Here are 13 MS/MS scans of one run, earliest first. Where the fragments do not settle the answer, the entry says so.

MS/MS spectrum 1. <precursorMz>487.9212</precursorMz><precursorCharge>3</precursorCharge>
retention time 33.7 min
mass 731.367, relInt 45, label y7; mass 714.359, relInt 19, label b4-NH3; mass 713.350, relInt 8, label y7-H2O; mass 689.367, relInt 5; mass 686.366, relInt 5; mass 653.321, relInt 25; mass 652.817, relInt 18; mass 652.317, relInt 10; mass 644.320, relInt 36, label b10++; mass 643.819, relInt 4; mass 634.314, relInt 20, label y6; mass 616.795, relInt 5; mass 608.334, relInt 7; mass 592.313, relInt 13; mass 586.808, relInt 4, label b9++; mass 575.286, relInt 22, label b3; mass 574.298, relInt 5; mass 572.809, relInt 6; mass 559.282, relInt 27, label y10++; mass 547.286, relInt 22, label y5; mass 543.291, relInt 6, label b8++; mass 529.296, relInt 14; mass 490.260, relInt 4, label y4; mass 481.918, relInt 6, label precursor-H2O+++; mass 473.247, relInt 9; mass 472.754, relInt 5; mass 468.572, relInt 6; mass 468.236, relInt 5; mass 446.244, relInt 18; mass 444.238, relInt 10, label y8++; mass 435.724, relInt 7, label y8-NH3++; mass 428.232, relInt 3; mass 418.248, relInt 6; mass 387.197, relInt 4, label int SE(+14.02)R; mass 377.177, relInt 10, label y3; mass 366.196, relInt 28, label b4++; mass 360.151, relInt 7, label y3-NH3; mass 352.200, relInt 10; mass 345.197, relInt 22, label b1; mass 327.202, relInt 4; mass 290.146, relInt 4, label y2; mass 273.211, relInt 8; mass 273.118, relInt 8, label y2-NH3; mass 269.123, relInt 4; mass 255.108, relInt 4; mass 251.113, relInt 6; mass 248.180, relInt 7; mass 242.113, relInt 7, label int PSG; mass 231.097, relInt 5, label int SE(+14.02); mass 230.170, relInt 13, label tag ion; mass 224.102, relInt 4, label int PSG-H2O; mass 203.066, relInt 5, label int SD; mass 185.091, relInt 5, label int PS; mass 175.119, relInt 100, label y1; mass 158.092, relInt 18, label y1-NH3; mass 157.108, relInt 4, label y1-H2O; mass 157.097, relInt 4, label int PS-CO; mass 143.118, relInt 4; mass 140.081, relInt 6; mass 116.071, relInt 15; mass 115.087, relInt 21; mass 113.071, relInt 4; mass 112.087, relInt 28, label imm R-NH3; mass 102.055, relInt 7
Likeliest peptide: (+229.16)-DSE(+14.02)RPSGISDR
Confidence in the match: 0.45
Could also be: none of these (0.55)

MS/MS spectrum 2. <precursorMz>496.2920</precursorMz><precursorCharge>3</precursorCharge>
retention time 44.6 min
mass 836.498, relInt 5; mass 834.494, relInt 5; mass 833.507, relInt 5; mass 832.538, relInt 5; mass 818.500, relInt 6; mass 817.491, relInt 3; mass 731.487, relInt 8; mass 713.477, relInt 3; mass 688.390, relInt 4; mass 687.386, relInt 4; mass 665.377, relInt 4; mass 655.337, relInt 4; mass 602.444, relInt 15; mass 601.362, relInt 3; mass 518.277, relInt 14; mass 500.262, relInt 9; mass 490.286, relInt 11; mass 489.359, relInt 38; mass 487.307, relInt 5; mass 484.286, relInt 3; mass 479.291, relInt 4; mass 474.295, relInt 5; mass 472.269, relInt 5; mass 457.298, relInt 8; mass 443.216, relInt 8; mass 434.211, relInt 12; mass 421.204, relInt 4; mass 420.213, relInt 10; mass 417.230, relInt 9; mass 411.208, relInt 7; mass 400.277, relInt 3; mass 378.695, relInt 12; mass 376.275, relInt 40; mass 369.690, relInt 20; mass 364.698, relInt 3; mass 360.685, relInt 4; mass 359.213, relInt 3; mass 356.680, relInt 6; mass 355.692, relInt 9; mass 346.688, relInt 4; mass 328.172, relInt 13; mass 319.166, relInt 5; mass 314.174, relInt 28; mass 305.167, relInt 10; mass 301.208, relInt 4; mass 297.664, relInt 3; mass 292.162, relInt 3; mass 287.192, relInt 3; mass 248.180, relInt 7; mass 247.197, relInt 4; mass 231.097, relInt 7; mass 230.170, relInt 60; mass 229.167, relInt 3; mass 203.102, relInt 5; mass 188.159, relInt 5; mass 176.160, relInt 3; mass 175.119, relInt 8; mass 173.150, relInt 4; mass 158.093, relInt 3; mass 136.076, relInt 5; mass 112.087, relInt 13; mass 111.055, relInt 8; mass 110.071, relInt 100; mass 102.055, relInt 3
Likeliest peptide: unassigned

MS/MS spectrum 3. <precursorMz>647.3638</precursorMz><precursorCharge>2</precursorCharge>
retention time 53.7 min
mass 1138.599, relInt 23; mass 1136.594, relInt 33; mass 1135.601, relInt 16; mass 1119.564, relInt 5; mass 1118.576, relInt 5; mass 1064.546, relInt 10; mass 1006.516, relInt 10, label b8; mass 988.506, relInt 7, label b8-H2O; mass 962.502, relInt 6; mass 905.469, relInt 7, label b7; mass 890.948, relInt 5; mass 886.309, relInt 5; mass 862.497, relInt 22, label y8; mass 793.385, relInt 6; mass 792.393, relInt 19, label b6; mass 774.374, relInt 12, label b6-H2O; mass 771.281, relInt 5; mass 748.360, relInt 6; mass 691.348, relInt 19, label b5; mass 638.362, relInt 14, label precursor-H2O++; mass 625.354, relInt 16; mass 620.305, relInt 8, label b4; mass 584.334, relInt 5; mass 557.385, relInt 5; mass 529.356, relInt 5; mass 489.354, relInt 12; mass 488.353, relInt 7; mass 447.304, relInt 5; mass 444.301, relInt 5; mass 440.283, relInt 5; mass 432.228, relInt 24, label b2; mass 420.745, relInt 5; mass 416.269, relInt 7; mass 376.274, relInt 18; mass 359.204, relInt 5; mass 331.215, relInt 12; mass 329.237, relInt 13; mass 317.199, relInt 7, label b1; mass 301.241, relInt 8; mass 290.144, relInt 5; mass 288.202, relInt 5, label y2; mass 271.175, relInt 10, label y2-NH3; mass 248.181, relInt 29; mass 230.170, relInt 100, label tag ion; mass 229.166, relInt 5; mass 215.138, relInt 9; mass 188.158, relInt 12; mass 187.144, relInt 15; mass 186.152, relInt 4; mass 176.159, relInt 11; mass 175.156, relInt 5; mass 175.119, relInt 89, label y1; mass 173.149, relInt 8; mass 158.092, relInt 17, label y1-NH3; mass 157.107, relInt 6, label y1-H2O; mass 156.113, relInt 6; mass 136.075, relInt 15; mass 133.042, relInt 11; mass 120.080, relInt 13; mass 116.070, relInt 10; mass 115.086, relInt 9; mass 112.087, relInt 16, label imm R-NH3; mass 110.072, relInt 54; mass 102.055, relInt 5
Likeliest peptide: (+229.16)-SDSTATLTIR
Confidence in the match: 0.75
Could also be: none of these (0.25)

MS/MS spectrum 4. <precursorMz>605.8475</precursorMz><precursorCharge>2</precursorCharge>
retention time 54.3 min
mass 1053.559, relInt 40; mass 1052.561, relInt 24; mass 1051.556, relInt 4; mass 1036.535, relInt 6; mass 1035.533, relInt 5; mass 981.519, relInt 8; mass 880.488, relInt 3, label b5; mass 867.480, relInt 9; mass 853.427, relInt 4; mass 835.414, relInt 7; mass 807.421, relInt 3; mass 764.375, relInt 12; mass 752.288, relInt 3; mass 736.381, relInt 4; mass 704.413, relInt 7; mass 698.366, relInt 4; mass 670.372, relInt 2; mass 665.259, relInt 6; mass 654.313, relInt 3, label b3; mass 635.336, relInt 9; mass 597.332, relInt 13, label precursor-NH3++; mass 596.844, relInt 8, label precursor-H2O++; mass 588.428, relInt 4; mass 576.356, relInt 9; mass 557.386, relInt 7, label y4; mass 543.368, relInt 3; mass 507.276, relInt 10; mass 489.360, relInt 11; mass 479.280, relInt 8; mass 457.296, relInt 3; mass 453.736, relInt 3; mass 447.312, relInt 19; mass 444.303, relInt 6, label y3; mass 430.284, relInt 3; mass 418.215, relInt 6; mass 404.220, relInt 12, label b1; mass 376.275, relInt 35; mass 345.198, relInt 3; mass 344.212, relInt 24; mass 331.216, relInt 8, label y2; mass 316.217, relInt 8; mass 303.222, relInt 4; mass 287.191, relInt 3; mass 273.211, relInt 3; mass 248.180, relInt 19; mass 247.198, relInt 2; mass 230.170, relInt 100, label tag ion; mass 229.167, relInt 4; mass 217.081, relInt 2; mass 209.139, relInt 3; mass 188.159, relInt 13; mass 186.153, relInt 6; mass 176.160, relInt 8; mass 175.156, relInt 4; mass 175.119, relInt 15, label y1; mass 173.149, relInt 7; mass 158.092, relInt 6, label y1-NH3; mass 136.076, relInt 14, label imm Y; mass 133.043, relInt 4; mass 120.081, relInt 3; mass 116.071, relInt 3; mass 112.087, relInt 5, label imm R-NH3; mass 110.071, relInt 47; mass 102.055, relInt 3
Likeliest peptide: (+229.16)-C(+71.04)SYLLRR
Confidence in the match: 0.40
Could also be: none of these (0.60)

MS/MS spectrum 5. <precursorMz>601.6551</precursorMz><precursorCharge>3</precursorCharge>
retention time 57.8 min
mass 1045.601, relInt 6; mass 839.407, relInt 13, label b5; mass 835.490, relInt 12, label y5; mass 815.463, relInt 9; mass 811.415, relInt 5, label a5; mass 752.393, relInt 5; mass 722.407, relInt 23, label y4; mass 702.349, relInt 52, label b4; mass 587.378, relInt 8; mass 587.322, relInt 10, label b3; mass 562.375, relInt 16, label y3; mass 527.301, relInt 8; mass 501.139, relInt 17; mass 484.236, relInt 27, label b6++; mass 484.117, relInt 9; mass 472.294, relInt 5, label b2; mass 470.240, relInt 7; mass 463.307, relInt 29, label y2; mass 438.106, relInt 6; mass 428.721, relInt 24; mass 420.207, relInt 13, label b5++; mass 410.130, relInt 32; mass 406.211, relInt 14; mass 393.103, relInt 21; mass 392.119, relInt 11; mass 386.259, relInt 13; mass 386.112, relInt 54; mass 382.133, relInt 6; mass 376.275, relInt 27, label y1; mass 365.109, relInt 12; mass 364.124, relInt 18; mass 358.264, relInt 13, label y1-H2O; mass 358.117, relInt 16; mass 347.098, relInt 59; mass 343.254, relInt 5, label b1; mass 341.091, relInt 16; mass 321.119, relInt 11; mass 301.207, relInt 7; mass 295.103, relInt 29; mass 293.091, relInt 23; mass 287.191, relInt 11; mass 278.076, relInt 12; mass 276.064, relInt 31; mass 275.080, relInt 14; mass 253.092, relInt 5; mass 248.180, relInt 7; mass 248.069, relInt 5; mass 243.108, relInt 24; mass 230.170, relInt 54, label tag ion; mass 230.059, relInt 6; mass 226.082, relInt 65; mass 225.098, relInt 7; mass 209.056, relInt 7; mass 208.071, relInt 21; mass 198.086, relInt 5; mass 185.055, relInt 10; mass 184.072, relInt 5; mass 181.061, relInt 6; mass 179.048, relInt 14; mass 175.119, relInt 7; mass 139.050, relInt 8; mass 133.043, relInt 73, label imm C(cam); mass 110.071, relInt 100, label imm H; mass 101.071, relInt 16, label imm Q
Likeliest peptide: (+229.16)-LEDDHQLC(+57.02)VSK(+229.16) selected as M+1
Confidence in the match: 0.99
Could also be: nothing close
Mods: a TMT 6/10/11-plex tag on the N-terminus, carbamidomethylation on C8 and a TMT 6/10/11-plex tag on K11 | Protein's organism: Bos taurus | Order not fixed by the main ion series: none

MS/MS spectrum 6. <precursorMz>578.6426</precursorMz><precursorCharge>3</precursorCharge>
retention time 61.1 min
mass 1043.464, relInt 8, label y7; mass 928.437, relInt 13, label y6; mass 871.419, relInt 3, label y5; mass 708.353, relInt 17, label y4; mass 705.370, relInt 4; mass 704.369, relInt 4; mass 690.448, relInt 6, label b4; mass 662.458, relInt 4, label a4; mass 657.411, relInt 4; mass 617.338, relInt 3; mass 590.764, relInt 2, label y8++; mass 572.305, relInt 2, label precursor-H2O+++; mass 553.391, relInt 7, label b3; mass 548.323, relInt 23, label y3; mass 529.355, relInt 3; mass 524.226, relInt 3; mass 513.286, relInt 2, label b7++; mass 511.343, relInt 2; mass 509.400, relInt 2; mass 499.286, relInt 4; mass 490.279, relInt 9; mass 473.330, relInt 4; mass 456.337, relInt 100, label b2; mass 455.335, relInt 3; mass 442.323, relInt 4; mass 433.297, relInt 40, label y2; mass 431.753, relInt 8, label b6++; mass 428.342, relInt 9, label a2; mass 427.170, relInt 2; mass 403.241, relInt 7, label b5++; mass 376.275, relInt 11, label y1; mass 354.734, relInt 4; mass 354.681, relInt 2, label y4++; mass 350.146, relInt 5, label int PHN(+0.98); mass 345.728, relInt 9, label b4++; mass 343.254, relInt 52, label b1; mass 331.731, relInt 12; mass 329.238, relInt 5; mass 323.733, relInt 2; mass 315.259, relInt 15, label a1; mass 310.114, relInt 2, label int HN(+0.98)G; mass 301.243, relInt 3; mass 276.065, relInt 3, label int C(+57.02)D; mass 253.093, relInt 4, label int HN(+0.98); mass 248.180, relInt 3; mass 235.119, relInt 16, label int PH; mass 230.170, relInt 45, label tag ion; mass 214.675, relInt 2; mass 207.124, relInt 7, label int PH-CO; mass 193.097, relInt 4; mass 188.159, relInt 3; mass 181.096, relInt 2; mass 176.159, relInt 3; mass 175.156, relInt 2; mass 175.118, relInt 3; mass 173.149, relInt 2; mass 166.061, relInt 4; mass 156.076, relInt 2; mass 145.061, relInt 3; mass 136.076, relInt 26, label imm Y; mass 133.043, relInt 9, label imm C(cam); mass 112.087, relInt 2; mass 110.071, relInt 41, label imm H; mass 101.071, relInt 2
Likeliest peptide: (+229.16)-LIPHN(+0.98)GYC(+57.02)DGK(+229.16) selected as M+1
Confidence in the match: 0.90
Could also be: nothing close
Mods: a TMT 6/10/11-plex tag on the N-terminus, deamidation on N5, carbamidomethylation on C8 and a TMT 6/10/11-plex tag on K11 | Protein's organism: Bos taurus | Order not fixed by the main ion series: none

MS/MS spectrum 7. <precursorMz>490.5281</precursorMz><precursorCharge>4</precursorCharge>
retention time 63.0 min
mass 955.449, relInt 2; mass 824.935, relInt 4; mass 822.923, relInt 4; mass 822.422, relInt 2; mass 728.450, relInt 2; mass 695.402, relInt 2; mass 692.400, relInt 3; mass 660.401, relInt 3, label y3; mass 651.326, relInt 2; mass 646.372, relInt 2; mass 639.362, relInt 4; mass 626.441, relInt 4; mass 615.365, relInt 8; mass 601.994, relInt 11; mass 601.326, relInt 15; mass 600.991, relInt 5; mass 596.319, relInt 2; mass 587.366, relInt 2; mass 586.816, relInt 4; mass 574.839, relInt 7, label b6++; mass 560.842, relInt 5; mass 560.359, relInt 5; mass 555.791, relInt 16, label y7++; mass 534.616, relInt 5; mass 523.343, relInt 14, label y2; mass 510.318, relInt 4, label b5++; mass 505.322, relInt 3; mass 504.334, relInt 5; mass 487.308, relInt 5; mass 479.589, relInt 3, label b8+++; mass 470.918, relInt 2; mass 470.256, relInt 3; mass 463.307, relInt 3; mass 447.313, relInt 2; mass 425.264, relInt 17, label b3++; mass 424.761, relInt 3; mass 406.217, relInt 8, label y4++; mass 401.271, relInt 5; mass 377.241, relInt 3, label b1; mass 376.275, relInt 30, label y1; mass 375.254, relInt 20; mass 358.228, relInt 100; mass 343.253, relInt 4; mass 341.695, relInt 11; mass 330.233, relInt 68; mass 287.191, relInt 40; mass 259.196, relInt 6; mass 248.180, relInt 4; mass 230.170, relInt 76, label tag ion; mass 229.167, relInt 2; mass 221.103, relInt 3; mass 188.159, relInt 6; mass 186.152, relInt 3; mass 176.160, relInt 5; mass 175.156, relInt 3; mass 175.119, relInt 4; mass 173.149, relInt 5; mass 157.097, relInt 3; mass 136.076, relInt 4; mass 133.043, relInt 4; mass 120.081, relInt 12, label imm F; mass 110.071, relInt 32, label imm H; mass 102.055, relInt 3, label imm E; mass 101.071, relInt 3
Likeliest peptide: (+229.16)-FK(+229.16)DLGEEHFK(+229.16) with a sodium ion in place of a proton (+21.982 Da); the site is not settled
Confidence in the match: 0.90
Could also be: nothing close
Protein's organism: Bos taurus

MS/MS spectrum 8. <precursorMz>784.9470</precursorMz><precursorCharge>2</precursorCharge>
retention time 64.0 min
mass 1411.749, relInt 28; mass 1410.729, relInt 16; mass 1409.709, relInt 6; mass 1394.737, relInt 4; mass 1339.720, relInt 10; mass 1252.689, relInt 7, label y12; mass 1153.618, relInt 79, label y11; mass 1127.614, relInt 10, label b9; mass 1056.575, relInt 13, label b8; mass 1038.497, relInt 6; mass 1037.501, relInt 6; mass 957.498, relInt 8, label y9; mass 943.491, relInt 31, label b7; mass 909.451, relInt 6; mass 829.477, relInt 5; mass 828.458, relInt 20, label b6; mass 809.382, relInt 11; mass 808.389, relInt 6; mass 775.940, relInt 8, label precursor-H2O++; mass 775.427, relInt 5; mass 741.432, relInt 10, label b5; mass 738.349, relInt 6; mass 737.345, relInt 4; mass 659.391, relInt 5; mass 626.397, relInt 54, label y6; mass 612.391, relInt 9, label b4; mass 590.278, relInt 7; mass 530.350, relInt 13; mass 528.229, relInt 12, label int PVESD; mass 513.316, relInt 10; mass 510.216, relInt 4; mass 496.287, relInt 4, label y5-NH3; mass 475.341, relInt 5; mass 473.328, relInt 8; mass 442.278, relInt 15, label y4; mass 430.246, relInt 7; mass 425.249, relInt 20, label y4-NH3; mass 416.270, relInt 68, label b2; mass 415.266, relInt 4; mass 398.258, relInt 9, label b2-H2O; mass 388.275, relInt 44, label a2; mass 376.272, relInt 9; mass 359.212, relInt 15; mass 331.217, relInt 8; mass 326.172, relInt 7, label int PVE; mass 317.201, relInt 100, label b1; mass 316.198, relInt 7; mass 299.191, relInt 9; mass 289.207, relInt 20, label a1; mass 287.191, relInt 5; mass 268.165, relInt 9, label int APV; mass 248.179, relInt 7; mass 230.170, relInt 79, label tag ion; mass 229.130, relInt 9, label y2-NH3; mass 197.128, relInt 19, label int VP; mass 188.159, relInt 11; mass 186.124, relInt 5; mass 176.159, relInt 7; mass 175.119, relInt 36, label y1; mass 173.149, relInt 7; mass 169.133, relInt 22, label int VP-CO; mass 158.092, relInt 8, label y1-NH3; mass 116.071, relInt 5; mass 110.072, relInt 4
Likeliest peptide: (+229.16)-SVPVESDIAPVAR
Confidence in the match: 0.99
Could also be: nothing close
Mods: a TMT 6/10/11-plex tag on the N-terminus | Protein's organism: Bos taurus | Order not fixed by the main ion series: P3-V4, P10-A12

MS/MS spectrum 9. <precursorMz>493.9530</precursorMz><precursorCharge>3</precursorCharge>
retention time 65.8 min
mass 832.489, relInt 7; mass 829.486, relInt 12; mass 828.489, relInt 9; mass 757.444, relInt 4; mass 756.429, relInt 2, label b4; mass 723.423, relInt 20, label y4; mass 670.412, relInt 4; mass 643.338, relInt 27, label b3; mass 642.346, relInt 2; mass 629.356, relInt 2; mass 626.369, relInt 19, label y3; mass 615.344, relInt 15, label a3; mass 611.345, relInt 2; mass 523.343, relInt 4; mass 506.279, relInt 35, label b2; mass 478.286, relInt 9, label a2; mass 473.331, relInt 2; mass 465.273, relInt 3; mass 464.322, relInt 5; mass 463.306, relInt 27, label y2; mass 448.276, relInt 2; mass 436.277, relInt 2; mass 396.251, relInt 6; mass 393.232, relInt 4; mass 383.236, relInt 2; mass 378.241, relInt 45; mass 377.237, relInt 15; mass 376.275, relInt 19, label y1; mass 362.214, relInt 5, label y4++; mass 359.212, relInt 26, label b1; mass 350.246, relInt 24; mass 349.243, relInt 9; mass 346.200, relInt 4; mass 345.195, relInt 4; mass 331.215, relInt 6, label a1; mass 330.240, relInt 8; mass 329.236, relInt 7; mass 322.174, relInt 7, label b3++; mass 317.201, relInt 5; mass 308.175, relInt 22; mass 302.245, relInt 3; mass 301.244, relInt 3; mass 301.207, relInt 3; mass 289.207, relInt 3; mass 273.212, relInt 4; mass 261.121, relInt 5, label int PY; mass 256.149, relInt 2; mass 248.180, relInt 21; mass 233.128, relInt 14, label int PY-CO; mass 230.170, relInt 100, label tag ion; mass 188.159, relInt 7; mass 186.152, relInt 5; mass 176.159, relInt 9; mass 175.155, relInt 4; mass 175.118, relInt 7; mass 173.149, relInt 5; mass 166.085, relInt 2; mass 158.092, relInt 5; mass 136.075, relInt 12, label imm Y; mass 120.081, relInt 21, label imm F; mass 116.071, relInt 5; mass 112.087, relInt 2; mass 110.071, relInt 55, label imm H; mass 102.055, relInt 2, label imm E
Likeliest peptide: (+229.16)-EFHIPYSK(+229.16) selected as M+1
Confidence in the match: 0.99
Could also be: nothing close
Mods: a TMT 6/10/11-plex tag on the N-terminus and a TMT 6/10/11-plex tag on K8 | Protein's organism: Bos taurus | Order not fixed by the main ion series: none

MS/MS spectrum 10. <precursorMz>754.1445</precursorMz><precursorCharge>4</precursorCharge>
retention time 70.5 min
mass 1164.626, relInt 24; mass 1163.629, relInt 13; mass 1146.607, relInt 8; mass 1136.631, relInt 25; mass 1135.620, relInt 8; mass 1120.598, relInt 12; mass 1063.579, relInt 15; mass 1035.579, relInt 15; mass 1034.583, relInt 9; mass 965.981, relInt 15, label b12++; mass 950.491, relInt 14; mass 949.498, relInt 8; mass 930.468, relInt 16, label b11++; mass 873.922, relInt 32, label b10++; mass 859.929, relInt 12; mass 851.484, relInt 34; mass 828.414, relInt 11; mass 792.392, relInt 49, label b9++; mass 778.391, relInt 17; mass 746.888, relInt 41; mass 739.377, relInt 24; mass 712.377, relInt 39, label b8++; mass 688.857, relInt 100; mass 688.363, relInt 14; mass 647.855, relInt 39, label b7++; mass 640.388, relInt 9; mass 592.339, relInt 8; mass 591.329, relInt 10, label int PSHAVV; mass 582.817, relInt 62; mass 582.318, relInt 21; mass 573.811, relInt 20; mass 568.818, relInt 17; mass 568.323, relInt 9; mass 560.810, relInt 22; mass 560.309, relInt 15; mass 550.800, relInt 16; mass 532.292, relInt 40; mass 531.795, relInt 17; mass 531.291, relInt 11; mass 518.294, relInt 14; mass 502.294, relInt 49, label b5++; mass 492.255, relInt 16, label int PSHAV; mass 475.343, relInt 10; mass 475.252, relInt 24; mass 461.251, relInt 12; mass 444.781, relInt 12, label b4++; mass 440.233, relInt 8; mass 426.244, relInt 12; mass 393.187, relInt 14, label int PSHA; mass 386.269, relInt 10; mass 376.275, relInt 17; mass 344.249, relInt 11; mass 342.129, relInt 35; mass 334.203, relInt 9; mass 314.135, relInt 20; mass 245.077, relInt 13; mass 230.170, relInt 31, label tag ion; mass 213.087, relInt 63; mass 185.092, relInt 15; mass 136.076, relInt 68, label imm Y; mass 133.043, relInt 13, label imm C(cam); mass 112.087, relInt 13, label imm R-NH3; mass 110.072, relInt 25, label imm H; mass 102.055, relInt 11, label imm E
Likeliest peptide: (+229.16)-K(+229.16)SVDN(+0.98)YQEC(+57.02)YLAM(+15.99)VPSHAVVAR selected as M+1
Confidence in the match: 0.20
Could also be: (+229.16)-K(+229.16)SVDDYQEC(+57.02)YLAM(+15.99)VPSHAVVAR selected as M+1 (0.15); none of these (0.65)

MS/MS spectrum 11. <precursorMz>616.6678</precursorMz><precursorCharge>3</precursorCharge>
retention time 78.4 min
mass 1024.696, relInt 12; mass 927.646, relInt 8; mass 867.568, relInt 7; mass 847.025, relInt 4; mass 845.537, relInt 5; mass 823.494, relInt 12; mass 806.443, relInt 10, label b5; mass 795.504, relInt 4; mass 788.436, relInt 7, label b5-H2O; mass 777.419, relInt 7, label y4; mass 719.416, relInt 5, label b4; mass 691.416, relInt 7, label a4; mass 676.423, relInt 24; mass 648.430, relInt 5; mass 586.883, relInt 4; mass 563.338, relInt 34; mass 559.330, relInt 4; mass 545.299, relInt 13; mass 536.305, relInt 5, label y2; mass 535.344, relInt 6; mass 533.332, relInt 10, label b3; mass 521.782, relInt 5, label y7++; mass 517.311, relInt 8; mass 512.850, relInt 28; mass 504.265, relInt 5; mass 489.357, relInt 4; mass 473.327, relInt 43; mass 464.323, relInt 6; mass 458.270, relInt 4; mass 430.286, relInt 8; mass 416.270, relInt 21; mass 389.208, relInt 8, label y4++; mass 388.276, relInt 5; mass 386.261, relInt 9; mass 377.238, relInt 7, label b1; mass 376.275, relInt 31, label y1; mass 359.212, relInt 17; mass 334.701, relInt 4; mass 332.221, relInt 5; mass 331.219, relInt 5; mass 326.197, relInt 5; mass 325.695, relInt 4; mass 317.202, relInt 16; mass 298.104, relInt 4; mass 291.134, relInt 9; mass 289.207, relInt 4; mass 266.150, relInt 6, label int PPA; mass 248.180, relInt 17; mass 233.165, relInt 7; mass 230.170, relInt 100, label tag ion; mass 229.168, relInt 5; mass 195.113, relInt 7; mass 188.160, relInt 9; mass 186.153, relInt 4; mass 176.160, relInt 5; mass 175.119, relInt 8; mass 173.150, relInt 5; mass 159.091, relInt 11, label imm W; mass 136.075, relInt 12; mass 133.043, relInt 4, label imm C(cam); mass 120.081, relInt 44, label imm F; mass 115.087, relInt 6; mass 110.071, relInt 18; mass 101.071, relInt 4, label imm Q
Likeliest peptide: (+229.16)-FVGWSPPAP(+15.99)QC(+57.02)K(+229.16)
Confidence in the match: 0.70
Could also be: none of these (0.30)

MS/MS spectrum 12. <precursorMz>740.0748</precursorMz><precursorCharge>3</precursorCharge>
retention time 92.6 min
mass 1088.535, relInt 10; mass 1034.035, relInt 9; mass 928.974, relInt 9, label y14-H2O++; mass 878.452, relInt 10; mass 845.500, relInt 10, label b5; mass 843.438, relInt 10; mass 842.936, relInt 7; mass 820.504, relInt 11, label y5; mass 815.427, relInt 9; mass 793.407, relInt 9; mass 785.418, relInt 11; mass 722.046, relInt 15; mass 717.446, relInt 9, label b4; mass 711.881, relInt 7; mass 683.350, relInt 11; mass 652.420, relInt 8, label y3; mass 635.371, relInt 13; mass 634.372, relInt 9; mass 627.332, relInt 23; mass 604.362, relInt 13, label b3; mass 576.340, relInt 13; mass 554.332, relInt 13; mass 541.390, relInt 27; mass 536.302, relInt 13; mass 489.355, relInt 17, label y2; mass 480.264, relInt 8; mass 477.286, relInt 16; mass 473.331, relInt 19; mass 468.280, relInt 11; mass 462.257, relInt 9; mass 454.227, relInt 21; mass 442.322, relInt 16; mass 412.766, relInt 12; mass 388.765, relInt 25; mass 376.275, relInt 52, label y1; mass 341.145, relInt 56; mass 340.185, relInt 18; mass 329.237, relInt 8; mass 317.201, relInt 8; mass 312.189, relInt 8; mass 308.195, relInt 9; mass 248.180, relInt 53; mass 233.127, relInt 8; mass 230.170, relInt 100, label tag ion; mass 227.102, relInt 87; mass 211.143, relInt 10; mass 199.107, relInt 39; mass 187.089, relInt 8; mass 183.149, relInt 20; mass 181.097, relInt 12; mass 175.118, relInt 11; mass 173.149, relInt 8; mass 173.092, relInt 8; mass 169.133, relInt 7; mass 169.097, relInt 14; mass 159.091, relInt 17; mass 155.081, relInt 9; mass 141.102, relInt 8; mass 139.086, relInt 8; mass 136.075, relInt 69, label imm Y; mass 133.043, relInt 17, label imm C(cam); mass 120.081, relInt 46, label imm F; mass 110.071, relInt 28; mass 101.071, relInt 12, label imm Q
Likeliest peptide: (+229.16)-LFNIQTYC(+57.02)AGPAYLK(+229.16) selected as M+1
Confidence in the match: 0.75
Could also be: none of these (0.25)

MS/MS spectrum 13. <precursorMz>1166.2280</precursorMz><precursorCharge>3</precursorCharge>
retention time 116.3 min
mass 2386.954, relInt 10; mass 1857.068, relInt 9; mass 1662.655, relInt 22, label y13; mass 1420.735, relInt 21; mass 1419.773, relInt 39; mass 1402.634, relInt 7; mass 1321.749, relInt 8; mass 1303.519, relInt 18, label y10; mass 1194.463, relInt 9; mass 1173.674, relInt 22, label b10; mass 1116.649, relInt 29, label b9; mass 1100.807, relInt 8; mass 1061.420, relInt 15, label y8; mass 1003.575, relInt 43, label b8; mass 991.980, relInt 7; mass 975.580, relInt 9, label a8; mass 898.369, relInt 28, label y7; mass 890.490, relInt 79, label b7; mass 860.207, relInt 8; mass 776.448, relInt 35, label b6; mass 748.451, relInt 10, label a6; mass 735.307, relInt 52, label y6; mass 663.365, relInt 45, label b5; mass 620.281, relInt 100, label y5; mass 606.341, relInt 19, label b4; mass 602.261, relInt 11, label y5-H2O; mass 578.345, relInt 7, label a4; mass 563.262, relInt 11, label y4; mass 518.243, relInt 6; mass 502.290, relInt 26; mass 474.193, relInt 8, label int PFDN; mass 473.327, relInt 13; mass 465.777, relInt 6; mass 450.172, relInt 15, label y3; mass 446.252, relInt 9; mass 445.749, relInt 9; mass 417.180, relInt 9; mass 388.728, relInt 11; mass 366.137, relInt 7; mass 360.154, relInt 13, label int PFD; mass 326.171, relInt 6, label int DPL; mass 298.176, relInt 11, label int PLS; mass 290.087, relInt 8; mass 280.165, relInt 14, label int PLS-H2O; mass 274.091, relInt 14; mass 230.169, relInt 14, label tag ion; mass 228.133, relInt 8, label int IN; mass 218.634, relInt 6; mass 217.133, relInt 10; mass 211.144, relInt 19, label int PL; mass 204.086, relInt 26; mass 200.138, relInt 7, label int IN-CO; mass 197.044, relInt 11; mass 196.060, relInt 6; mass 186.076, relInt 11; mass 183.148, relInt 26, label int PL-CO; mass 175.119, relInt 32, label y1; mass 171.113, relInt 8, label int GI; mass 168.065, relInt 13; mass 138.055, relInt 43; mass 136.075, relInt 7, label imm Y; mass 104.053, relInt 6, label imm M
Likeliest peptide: (+229.16)-TAGFGINILGM(+15.99)DPLSTPFDNQYYN(+0.98)GLC(+57.02)DR selected as M+1
Confidence in the match: 0.90
Could also be: nothing close
Mods: a TMT 6/10/11-plex tag on the N-terminus, oxidation on M11, deamidation on N24 and carbamidomethylation on C27 | Protein's organism: Bos taurus | Order not fixed by the main ion series: T1-F4, M11-T16, P17-D19, N20-Q21, C27-D28

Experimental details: The sample material stems from Bos taurus. The study asks how the plasma proteome of dairy cows changes during the transition from late pregnancy to early lactation, and whether it differs between over-conditioned (high body condition score) and normal cows. Plasma from 5 cows per group at days -49, +7 and +21 relative to calving was measured by TMT 10plex quantitative proteomics, with a pooled internal standard in each plex. Conditions of this sample: strain: Holstein; material: blood plasma. Proteolysis was carried out with trypsin. The mass spectrometer was Q Exactive Plus.